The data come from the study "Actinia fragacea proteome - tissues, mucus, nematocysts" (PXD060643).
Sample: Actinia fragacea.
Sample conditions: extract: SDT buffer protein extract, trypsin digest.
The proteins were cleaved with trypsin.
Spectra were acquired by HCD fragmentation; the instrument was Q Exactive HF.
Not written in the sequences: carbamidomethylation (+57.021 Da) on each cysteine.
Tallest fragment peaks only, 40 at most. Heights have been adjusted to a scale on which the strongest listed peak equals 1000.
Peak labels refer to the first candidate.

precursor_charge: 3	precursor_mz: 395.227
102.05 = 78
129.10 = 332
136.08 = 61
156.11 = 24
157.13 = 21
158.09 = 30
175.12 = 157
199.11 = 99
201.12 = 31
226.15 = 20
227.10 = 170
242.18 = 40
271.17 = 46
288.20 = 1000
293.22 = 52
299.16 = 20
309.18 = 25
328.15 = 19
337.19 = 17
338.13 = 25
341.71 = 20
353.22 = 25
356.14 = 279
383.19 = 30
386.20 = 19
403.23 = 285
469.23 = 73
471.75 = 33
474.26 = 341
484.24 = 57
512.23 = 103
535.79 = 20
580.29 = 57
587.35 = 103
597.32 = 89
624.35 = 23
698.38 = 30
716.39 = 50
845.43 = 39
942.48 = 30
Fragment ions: {"imm(E)": 102.05, "y1-NH3": 158.09, "y1": 175.12, "internal PE-CO": 199.11, "internal KP": 226.15, "internal PE": 227.10, "b2": 242.18, "y2-NH3": 271.17, "y2": 288.20, "b5++": 299.16, "internal PEE-H2O": 338.13, "internal PEE": 356.14, "y3-NH3": 386.20, "y3": 403.23, "internal PEEL": 469.23, "y8++": 471.75, "y4": 474.26, "internal KPEE": 484.24, "y9++": 535.79, "b5-NH3": 580.29, "y5": 587.35, "b5": 597.32, "y6-H2O": 698.38, "y6": 716.39, "y7": 845.43, "y8": 942.48}
Best candidate: LKPEELADLR - 0.99
Chemical formula: C52H90N14O17
Bonds covered: 9 of 9
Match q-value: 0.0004
Stretches of unproven order: none